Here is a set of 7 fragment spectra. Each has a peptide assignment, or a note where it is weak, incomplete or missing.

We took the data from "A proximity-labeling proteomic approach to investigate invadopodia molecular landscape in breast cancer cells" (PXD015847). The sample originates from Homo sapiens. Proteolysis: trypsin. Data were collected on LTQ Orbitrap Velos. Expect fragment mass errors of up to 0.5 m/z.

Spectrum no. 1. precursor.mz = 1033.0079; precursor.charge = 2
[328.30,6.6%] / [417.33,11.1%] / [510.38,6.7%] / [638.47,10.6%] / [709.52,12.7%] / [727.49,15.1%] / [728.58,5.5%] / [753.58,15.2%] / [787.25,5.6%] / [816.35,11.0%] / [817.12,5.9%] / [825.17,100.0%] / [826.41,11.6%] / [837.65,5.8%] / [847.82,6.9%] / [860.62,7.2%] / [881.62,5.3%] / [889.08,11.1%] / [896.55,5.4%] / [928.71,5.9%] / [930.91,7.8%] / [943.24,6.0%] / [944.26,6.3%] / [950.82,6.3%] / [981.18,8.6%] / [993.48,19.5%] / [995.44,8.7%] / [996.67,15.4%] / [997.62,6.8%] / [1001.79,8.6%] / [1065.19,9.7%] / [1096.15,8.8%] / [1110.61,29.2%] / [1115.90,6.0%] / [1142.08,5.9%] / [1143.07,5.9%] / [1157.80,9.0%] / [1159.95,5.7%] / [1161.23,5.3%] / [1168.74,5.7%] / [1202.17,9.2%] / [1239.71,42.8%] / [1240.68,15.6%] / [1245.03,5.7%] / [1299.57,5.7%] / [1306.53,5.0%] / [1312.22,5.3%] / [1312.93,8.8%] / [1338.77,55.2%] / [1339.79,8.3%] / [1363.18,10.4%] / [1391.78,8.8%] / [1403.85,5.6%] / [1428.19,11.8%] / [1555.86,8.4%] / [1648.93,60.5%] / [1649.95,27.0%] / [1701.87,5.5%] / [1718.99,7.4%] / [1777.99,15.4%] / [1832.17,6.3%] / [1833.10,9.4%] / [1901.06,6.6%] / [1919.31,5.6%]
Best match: (ac)-VFGAPNVVEDEIDQYLSK
Confidence: moderate, 80%
Assigned peaks:
[328.30,6.6%] [b3-H2O] / [417.33,11.1%] [b4] / [510.38,6.7%] [y4] / [638.47,10.6%] [y5] / [709.52,12.7%] [b7-H2O] / [727.49,15.1%] [b7] / [728.58,5.5%] [b7 13C] / [753.58,15.2%] [y6] / [787.25,5.6%] [unknown] / [816.35,11.0%] [unknown] / [817.12,5.9%] [unknown] / [825.17,100.0%] [y14++] / [826.41,11.6%] [unknown] / [837.65,5.8%] [unknown] / [847.82,6.9%] [unknown] / [860.62,7.2%] [y15++] / [881.62,5.3%] [unknown] / [889.08,11.1%] [y16++] / [896.55,5.4%] [unknown] / [928.71,5.9%] [unknown] / [930.91,7.8%] [unknown] / [943.24,6.0%] [unknown] / [944.26,6.3%] [unknown] / [950.82,6.3%] [unknown] / [981.18,8.6%] [unknown] / [993.48,19.5%] [unknown] / [995.44,8.7%] [y8] / [996.67,15.4%] [unknown] / [997.62,6.8%] [unknown] / [1001.79,8.6%] [unknown] / [1065.19,9.7%] [unknown] / [1096.15,8.8%] [unknown] / [1110.61,29.2%] [y9] / [1115.90,6.0%] [unknown] / [1142.08,5.9%] [unknown] / [1143.07,5.9%] [unknown] / [1157.80,9.0%] [unknown] / [1159.95,5.7%] [unknown] / [1161.23,5.3%] [unknown] / [1168.74,5.7%] [unknown] / [1202.17,9.2%] [unknown] / [1239.71,42.8%] [y10] / [1240.68,15.6%] [y10 13C] / [1245.03,5.7%] [unknown] / [1299.57,5.7%] [unknown] / [1306.53,5.0%] [unknown] / [1312.22,5.3%] [unknown] / [1312.93,8.8%] [b12] / [1338.77,55.2%] [y11] / [1339.79,8.3%] [y11 13C] / [1363.18,10.4%] [unknown] / [1391.78,8.8%] [unknown] / [1403.85,5.6%] [unknown] / [1428.19,11.8%] [unknown] / [1555.86,8.4%] [b14] / [1648.93,60.5%] [y14] / [1649.95,27.0%] [y14 13C] / [1701.87,5.5%] [unknown] / [1718.99,7.4%] [b15] / [1777.99,15.4%] [unknown] / [1832.17,6.3%] [b16] / [1833.10,9.4%] [unknown] / [1901.06,6.6%] [b17-H2O] / [1919.31,5.6%] [unknown]

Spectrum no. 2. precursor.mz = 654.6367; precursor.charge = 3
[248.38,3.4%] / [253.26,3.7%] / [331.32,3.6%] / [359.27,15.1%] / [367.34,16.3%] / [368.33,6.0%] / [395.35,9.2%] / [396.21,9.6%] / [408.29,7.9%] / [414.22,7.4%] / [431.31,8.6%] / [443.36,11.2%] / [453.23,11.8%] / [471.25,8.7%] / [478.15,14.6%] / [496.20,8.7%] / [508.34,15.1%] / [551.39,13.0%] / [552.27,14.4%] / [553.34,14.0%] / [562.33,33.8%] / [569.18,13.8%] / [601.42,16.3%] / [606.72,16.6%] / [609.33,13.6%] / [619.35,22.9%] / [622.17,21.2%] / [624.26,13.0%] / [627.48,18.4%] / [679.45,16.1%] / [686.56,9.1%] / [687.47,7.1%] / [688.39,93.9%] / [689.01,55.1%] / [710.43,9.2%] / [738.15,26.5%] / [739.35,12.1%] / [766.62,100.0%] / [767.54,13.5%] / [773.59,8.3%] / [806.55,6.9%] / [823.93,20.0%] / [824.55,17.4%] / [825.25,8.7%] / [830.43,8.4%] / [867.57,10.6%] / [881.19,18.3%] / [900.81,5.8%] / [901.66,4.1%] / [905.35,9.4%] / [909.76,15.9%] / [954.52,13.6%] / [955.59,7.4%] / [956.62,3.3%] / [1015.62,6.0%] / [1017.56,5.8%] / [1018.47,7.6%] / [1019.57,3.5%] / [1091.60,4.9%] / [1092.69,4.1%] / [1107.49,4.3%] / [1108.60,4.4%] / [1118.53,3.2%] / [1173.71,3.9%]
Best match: GSGNN(deam)GVGNIHSGAWGHPSR
Confidence: very strong, 98%
Assigned peaks:
[248.38,3.4%] [unknown] / [253.26,3.7%] [unknown] / [331.32,3.6%] [unknown] / [359.27,15.1%] [y3] / [367.34,16.3%] [unknown] / [368.33,6.0%] [unknown] / [395.35,9.2%] [unknown] / [396.21,9.6%] [unknown] / [408.29,7.9%] [unknown] / [414.22,7.4%] [b5-NH3] / [431.31,8.6%] [b5] / [443.36,11.2%] [unknown] / [453.23,11.8%] [unknown] / [471.25,8.7%] [b6-NH3] / [478.15,14.6%] [unknown] / [496.20,8.7%] [y4] / [508.34,15.1%] [unknown] / [551.39,13.0%] [unknown] / [552.27,14.4%] [unknown] / [553.34,14.0%] [unknown] / [562.33,33.8%] [unknown] / [569.18,13.8%] [b7-H2O] / [601.42,16.3%] [unknown] / [606.72,16.6%] [unknown] / [609.33,13.6%] [unknown] / [619.35,22.9%] [unknown] / [622.17,21.2%] [unknown] / [624.26,13.0%] [unknown] / [627.48,18.4%] [unknown] / [679.45,16.1%] [unknown] / [686.56,9.1%] [unknown] / [687.47,7.1%] [unknown] / [688.39,93.9%] [y13++] / [689.01,55.1%] [unknown] / [710.43,9.2%] [unknown] / [738.15,26.5%] [y14++] / [739.35,12.1%] [unknown] / [766.62,100.0%] [y15++] / [767.54,13.5%] [unknown] / [773.59,8.3%] [unknown] / [806.55,6.9%] [unknown] / [823.93,20.0%] [y16++] / [824.55,17.4%] [unknown] / [825.25,8.7%] [unknown] / [830.43,8.4%] [unknown] / [867.57,10.6%] [y8] / [881.19,18.3%] [y17++] / [900.81,5.8%] [unknown] / [901.66,4.1%] [unknown] / [905.35,9.4%] [unknown] / [909.76,15.9%] [y18++] / [954.52,13.6%] [y9] / [955.59,7.4%] [y9 13C] / [956.62,3.3%] [unknown] / [1015.62,6.0%] [unknown] / [1017.56,5.8%] [unknown] / [1018.47,7.6%] [unknown] / [1019.57,3.5%] [unknown] / [1091.60,4.9%] [y10] / [1092.69,4.1%] [y10 13C] / [1107.49,4.3%] [unknown] / [1108.60,4.4%] [unknown] / [1118.53,3.2%] [unknown] / [1173.71,3.9%] [unknown]

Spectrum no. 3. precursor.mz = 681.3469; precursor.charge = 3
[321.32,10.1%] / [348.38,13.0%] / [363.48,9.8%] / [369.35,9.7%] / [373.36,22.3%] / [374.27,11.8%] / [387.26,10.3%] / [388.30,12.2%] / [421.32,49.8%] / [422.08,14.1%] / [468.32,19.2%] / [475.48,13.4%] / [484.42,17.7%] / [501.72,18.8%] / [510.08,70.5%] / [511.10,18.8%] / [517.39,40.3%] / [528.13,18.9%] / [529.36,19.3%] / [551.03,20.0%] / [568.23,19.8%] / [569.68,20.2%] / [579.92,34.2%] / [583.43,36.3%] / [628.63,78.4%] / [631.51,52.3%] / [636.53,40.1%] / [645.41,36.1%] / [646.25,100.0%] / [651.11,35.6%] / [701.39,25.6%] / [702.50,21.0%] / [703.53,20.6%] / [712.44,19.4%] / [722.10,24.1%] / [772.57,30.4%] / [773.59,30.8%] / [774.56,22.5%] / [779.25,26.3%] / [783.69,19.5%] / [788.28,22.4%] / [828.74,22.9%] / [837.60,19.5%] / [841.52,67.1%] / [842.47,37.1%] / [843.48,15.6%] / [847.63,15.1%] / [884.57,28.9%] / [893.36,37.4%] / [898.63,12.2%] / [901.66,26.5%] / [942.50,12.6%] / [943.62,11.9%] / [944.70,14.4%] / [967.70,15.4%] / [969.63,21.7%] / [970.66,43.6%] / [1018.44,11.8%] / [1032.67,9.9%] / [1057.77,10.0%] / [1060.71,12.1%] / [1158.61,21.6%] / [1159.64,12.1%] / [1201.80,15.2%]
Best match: no reliable match

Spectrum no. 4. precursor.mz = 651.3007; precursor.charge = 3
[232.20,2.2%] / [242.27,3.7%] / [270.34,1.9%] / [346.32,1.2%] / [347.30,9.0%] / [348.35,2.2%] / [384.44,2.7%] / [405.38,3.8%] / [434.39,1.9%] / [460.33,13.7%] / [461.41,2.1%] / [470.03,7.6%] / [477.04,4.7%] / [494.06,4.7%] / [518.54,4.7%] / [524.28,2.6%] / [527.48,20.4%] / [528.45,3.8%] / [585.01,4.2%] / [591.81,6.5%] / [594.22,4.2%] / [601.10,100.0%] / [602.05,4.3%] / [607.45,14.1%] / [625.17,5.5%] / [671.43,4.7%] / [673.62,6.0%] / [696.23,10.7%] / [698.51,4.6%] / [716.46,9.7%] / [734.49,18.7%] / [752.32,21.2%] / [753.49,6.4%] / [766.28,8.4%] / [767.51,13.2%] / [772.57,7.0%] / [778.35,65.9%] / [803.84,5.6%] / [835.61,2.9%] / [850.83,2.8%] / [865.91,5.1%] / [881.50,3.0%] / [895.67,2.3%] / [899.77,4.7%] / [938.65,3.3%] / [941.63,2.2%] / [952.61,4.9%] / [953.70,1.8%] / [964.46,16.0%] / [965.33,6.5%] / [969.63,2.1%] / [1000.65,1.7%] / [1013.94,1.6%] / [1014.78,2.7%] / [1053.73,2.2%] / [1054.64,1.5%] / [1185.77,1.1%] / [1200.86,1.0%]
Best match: FSESTTVFTGQC(cam)FID(cam)R
Confidence: moderate, 70%
Assigned peaks:
[232.20,2.2%] [unknown] / [242.27,3.7%] [unknown] / [270.34,1.9%] [unknown] / [346.32,1.2%] [unknown] / [347.30,9.0%] [y2] / [348.35,2.2%] [unknown] / [384.44,2.7%] [y5++] / [405.38,3.8%] [unknown] / [434.39,1.9%] [unknown] / [460.33,13.7%] [y3] / [461.41,2.1%] [y3 13C] / [470.03,7.6%] [unknown] / [477.04,4.7%] [unknown] / [494.06,4.7%] [unknown] / [518.54,4.7%] [unknown] / [524.28,2.6%] [unknown] / [527.48,20.4%] [y8++] / [528.45,3.8%] [unknown] / [585.01,4.2%] [unknown] / [591.81,6.5%] [unknown] / [594.22,4.2%] [unknown] / [601.10,100.0%] [y9++] / [602.05,4.3%] [unknown] / [607.45,14.1%] [y4] / [625.17,5.5%] [unknown] / [671.43,4.7%] [unknown] / [673.62,6.0%] [b12++] / [696.23,10.7%] [unknown] / [698.51,4.6%] [unknown] / [716.46,9.7%] [unknown] / [734.49,18.7%] [b7-H2O] / [752.32,21.2%] [b7] / [753.49,6.4%] [b7 13C] / [766.28,8.4%] [unknown] / [767.51,13.2%] [y5] / [772.57,7.0%] [unknown] / [778.35,65.9%] [unknown] / [803.84,5.6%] [unknown] / [835.61,2.9%] [unknown] / [850.83,2.8%] [unknown] / [865.91,5.1%] [unknown] / [881.50,3.0%] [b8-H2O] / [895.67,2.3%] [unknown] / [899.77,4.7%] [unknown] / [938.65,3.3%] [unknown] / [941.63,2.2%] [unknown] / [952.61,4.9%] [y7] / [953.70,1.8%] [y7 13C] / [964.46,16.0%] [unknown] / [965.33,6.5%] [unknown] / [969.63,2.1%] [unknown] / [1000.65,1.7%] [b9] / [1013.94,1.6%] [unknown] / [1014.78,2.7%] [unknown] / [1053.73,2.2%] [y8] / [1054.64,1.5%] [y8 13C] / [1185.77,1.1%] [unknown] / [1200.86,1.0%] [unknown]

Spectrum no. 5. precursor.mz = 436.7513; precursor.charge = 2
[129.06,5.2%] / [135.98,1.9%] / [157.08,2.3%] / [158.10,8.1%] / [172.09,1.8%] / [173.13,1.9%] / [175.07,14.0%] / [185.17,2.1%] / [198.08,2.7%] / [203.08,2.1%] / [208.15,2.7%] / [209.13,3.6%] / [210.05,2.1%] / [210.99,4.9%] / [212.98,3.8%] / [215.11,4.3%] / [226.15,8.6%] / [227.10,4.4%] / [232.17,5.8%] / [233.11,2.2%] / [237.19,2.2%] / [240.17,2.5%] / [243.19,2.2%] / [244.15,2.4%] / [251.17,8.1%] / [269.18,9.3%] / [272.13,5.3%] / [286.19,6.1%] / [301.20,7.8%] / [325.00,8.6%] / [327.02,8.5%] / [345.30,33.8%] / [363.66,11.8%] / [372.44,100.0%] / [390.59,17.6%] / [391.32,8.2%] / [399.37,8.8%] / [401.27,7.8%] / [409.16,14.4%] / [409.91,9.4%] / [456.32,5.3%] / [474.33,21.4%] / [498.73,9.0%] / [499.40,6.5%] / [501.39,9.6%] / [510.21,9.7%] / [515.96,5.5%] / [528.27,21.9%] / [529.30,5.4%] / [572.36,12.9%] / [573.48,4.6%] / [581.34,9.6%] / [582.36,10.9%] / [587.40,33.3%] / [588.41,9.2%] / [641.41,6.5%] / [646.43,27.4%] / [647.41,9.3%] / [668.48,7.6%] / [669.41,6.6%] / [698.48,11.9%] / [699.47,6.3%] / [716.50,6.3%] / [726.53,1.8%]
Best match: ERIELGR
Confidence: strong, 90%
Assigned peaks:
[129.06,5.2%] [unknown] / [135.98,1.9%] [unknown] / [157.08,2.3%] [unknown] / [158.10,8.1%] [y1-NH3] / [172.09,1.8%] [unknown] / [173.13,1.9%] [unknown] / [175.07,14.0%] [y1] / [185.17,2.1%] [unknown] / [198.08,2.7%] [unknown] / [203.08,2.1%] [unknown] / [208.15,2.7%] [unknown] / [209.13,3.6%] [unknown] / [210.05,2.1%] [unknown] / [210.99,4.9%] [unknown] / [212.98,3.8%] [unknown] / [215.11,4.3%] [unknown] / [226.15,8.6%] [unknown] / [227.10,4.4%] [unknown] / [232.17,5.8%] [y2] / [233.11,2.2%] [unknown] / [237.19,2.2%] [unknown] / [240.17,2.5%] [unknown] / [243.19,2.2%] [unknown] / [244.15,2.4%] [unknown] / [251.17,8.1%] [unknown] / [269.18,9.3%] [b2-NH3] / [272.13,5.3%] [unknown] / [286.19,6.1%] [b2] / [301.20,7.8%] [unknown] / [325.00,8.6%] [unknown] / [327.02,8.5%] [unknown] / [345.30,33.8%] [y3] / [363.66,11.8%] [unknown] / [372.44,100.0%] [y6++] / [390.59,17.6%] [unknown] / [391.32,8.2%] [unknown] / [399.37,8.8%] [b3] / [401.27,7.8%] [unknown] / [409.16,14.4%] [unknown] / [409.91,9.4%] [unknown] / [456.32,5.3%] [y4-H2O] / [474.33,21.4%] [y4] / [498.73,9.0%] [unknown] / [499.40,6.5%] [unknown] / [501.39,9.6%] [unknown] / [510.21,9.7%] [unknown] / [515.96,5.5%] [unknown] / [528.27,21.9%] [b4] / [529.30,5.4%] [b4 13C] / [572.36,12.9%] [unknown] / [573.48,4.6%] [unknown] / [581.34,9.6%] [unknown] / [582.36,10.9%] [unknown] / [587.40,33.3%] [y5] / [588.41,9.2%] [y5 13C] / [641.41,6.5%] [b5] / [646.43,27.4%] [unknown] / [647.41,9.3%] [unknown] / [668.48,7.6%] [unknown] / [669.41,6.6%] [unknown] / [698.48,11.9%] [b6] / [699.47,6.3%] [b6 13C] / [716.50,6.3%] [unknown] / [726.53,1.8%] [y6-NH3]

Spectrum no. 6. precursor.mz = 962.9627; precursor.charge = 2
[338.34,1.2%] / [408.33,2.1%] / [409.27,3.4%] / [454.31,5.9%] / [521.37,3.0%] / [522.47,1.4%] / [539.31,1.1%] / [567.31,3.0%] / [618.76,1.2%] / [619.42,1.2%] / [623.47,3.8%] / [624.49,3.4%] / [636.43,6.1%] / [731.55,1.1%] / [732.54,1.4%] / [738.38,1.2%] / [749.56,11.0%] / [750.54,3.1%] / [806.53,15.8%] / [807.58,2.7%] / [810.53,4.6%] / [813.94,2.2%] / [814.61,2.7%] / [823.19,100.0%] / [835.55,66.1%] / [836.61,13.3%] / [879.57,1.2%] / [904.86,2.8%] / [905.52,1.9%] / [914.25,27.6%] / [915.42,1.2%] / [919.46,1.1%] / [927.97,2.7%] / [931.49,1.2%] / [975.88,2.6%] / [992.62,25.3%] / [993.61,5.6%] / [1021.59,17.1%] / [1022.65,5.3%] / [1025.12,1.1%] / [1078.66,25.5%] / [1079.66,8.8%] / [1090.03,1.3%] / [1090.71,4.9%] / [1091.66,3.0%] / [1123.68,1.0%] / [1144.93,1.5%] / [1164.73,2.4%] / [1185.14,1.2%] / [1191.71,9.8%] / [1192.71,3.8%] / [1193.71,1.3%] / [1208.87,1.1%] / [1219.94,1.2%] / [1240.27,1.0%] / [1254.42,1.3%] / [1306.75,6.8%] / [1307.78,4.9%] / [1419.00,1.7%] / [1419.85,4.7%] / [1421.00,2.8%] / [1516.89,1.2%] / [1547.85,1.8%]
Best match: S(ph)IPQLDLGWPDTIAYR
Confidence: very strong, 98%
Assigned peaks:
[338.34,1.2%] [unknown] / [408.33,2.1%] [b4-H3PO4] / [409.27,3.4%] [y3] / [454.31,5.9%] [unknown] / [521.37,3.0%] [b5-H3PO4] / [522.47,1.4%] [unknown] / [539.31,1.1%] [unknown] / [567.31,3.0%] [unknown] / [618.76,1.2%] [unknown] / [619.42,1.2%] [b5] / [623.47,3.8%] [y5] / [624.49,3.4%] [unknown] / [636.43,6.1%] [b6-H3PO4] / [731.55,1.1%] [unknown] / [732.54,1.4%] [unknown] / [738.38,1.2%] [unknown] / [749.56,11.0%] [b7-H3PO4] / [750.54,3.1%] [b7-H3PO4 13C] / [806.53,15.8%] [b8-H3PO4] / [807.58,2.7%] [b8-H3PO4 13C] / [810.53,4.6%] [unknown] / [813.94,2.2%] [unknown] / [814.61,2.7%] [unknown] / [823.19,100.0%] [y14++] / [835.55,66.1%] [y7] / [836.61,13.3%] [y7 13C] / [879.57,1.2%] [unknown] / [904.86,2.8%] [unknown] / [905.52,1.9%] [unknown] / [914.25,27.6%] [parent-H3PO4++] / [915.42,1.2%] [unknown] / [919.46,1.1%] [unknown] / [927.97,2.7%] [unknown] / [931.49,1.2%] [unknown] / [975.88,2.6%] [unknown] / [992.62,25.3%] [b9-H3PO4] / [993.61,5.6%] [b9-H3PO4 13C] / [1021.59,17.1%] [y8] / [1022.65,5.3%] [y8 13C] / [1025.12,1.1%] [unknown] / [1078.66,25.5%] [y9] / [1079.66,8.8%] [y9 13C] / [1090.03,1.3%] [unknown] / [1090.71,4.9%] [b9] / [1091.66,3.0%] [b9 13C] / [1123.68,1.0%] [unknown] / [1144.93,1.5%] [unknown] / [1164.73,2.4%] [unknown] / [1185.14,1.2%] [unknown] / [1191.71,9.8%] [y10] / [1192.71,3.8%] [y10 13C] / [1193.71,1.3%] [unknown] / [1208.87,1.1%] [unknown] / [1219.94,1.2%] [unknown] / [1240.27,1.0%] [unknown] / [1254.42,1.3%] [unknown] / [1306.75,6.8%] [y11] / [1307.78,4.9%] [y11 13C] / [1419.00,1.7%] [unknown] / [1419.85,4.7%] [y12] / [1421.00,2.8%] [y12 13C] / [1516.89,1.2%] [unknown] / [1547.85,1.8%] [unknown]

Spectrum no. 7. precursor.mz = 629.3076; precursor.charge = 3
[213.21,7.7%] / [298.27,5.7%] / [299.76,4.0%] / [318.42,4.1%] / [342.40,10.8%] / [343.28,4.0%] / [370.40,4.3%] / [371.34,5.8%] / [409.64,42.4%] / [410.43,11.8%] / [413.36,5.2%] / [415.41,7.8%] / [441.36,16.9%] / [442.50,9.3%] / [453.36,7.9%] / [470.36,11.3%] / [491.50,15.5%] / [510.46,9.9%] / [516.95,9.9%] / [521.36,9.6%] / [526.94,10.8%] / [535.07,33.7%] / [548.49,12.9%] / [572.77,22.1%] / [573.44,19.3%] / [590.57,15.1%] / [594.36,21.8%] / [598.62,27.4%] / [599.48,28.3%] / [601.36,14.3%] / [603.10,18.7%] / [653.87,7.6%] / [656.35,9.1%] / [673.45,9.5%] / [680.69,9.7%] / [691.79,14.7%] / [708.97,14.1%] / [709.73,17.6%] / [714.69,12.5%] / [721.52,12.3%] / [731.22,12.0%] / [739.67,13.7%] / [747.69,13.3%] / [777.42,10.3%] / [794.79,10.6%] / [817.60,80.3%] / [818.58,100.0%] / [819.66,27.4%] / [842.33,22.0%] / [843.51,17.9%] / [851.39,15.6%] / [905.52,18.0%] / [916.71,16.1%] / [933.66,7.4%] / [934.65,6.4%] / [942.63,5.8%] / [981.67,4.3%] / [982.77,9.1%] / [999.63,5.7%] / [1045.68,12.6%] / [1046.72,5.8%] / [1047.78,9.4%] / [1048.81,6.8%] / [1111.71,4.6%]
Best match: (cam)-GANAVGYTNYPDNVVFK
Confidence: moderate, 65%
Assigned peaks:
[213.21,7.7%] [unknown] / [298.27,5.7%] [unknown] / [299.76,4.0%] [unknown] / [318.42,4.1%] [unknown] / [342.40,10.8%] [unknown] / [343.28,4.0%] [unknown] / [370.40,4.3%] [unknown] / [371.34,5.8%] [b4] / [409.64,42.4%] [y7++] / [410.43,11.8%] [unknown] / [413.36,5.2%] [unknown] / [415.41,7.8%] [unknown] / [441.36,16.9%] [unknown] / [442.50,9.3%] [unknown] / [453.36,7.9%] [unknown] / [470.36,11.3%] [b5] / [491.50,15.5%] [y8++] / [510.46,9.9%] [unknown] / [516.95,9.9%] [unknown] / [521.36,9.6%] [unknown] / [526.94,10.8%] [unknown] / [535.07,33.7%] [b10++] / [548.49,12.9%] [y9++] / [572.77,22.1%] [unknown] / [573.44,19.3%] [unknown] / [590.57,15.1%] [unknown] / [594.36,21.8%] [unknown] / [598.62,27.4%] [unknown] / [599.48,28.3%] [unknown] / [601.36,14.3%] [unknown] / [603.10,18.7%] [unknown] / [653.87,7.6%] [unknown] / [656.35,9.1%] [unknown] / [673.45,9.5%] [unknown] / [680.69,9.7%] [y11++] / [691.79,14.7%] [unknown] / [708.97,14.1%] [y12++] / [709.73,17.6%] [unknown] / [714.69,12.5%] [unknown] / [721.52,12.3%] [y6] / [731.22,12.0%] [unknown] / [739.67,13.7%] [unknown] / [747.69,13.3%] [b14++] / [777.42,10.3%] [unknown] / [794.79,10.6%] [unknown] / [817.60,80.3%] [unknown] / [818.58,100.0%] [y7] / [819.66,27.4%] [y7 13C] / [842.33,22.0%] [unknown] / [843.51,17.9%] [unknown] / [851.39,15.6%] [y15++] / [905.52,18.0%] [b9] / [916.71,16.1%] [unknown] / [933.66,7.4%] [unknown] / [934.65,6.4%] [unknown] / [942.63,5.8%] [unknown] / [981.67,4.3%] [y8] / [982.77,9.1%] [unknown] / [999.63,5.7%] [unknown] / [1045.68,12.6%] [unknown] / [1046.72,5.8%] [unknown] / [1047.78,9.4%] [unknown] / [1048.81,6.8%] [unknown] / [1111.71,4.6%] [unknown]